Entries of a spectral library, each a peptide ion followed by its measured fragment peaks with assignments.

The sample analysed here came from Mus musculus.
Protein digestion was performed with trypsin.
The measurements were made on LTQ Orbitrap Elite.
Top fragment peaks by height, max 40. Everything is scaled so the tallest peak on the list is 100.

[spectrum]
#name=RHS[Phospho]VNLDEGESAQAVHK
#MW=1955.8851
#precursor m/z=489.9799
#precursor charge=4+
(110.072 35) Imm-H
(129.103 39) y1-H2O+
(147.113 28) y1+
(231.633 26) b4-H3PO4++
(266.162 40) y2-H2O+
(284.172 93) y2+
(288.654 45) b5-H3PO4++
(294.168 79) b2+
(337.643 65) b5++
(357.706 32)
(363.189 44) b3-H3PO4+
(370.706 33) y7++
(383.241 32) y3+
(402.709 43) b7-H3PO4++
(418.996 38)
(419.995 77)
(440.802 39)
(451.698 79) b7++
(454.277 71) y4+
(461.479 33)
(462.258 47) b4-H3PO4+
(465.735 100)
(485.727 26) prec-NH3++++
(485.973 40) prec-NH3++++ isotope
(495.742 28) b9-H3PO4++
(516.220 35) b8++
(544.730 27) b9++
(565.310 36) y5-NH3+
(576.302 43) b5-H3PO4+
(582.337 47) y5+
(585.773 31) y11++
(586.275 40) y11++ isotope
(609.251 28) b10++
(637.410 25)
(653.374 41) y6+
(674.278 36) b5+
(735.388 27)
(740.405 56) y7+
(804.410 27) b7-H3PO4+
(926.468 27) y9+
ID confidence: 99%

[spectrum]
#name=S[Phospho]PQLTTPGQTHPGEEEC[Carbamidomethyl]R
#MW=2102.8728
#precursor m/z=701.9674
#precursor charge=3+
(110.072 13) Imm-H
(112.051 9)
(129.103 6)
(136.062 14)
(152.057 8)
(167.082 9) b2-H3PO4+
(173.736 6)
(195.076 6)
(278.114 13)
(283.140 6) int. PGQ
(288.149 6)
(295.140 64) b3-H3PO4+
(335.150 11) y2+
(340.678 6)
(352.949 7)
(366.178 6)
(367.929 7)
(370.069 6)
(393.117 13) b3+
(471.024 6)
(541.798 6)
(550.729 7)
(566.561 6)
(620.170 6)
(650.273 10) y11++
(669.306 100) prec-H3PO4+++
(698.800 69) y12++
(740.320 7) y13-H2O++
(749.324 12) y13++
(779.301 8) y6+
(799.846 16) y14++
(856.391 52) y15++
(862.858 7)
(876.352 75) y7+
(1013.411 8) y8+
(1098.175 6)
(1112.321 8)
(1292.014 6)
(1396.594 11) y12+
(1969.540 7)
ID confidence: 99%

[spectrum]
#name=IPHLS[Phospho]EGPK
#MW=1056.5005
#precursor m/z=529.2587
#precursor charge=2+
(110.072 12) Imm-H
(129.103 18) y1-H2O+
(136.062 9)
(147.113 8) y1+
(167.082 9)
(175.119 15)
(178.257 12)
(183.149 7) a2+
(207.113 7)
(207.124 7) int. PH-CO
(211.144 8) b2+
(235.119 14) int. PH
(244.166 9) y2+
(260.097 7)
(301.187 16) y3+
(309.121 6)
(348.203 11) b3+
(371.584 6)
(375.201 88) y7-H3PO4++
(407.143 7)
(423.727 100) y8-H3PO4++
(424.190 69) y7++
(431.257 52)
(440.263 20)
(458.578 7)
(472.716 69) y8++
(480.246 75)
(480.270 74) prec-H3PO4++
(499.252 12) y5-H3PO4+
(520.253 7) prec-H2O++
(553.346 13)
(612.336 36) y6-H3PO4+
(617.301 12)
(652.641 7)
(749.396 36) y7-H3PO4+
(834.871 8)
(846.446 12) y8-H3PO4+
(897.244 7)
(947.597 7)
(959.963 7)
ID confidence: 99%

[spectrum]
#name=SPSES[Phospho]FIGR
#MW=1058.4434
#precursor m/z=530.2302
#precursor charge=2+
(120.081 4) Imm-F
(129.103 11)
(157.097 46) a2+
(167.082 4) b2-H2O+
(175.119 11) y1+
(185.092 34) b2+
(217.082 4) int. SE
(232.141 29) y2+
(254.114 8) b3-H2O+
(272.124 5) b3+
(345.225 12) y3+
(380.193 7)
(383.156 6) b4-H2O+
(389.198 8) y7-H3PO4++
(428.720 6)
(432.248 3)
(432.264 12)
(437.725 38) y8-H3PO4++
(438.188 4) y7++
(441.269 9)
(470.189 4) b5-H3PO4+
(472.235 9)
(481.240 28) prec-H3PO4++
(481.254 27)
(486.714 43) y8++
(490.245 4)
(492.293 18) y4+
(521.224 10) prec-H2O++
(561.315 33) y5-H3PO4+
(569.377 5)
(659.292 11) y5+
(672.348 8)
(690.358 34) y6-H3PO4+
(759.379 10)
(777.390 100) y7-H3PO4+
(787.375 5)
(788.334 4) y6+
(795.401 6)
(874.442 4) y8-H3PO4+
(875.366 26) y7+
ID confidence: 99%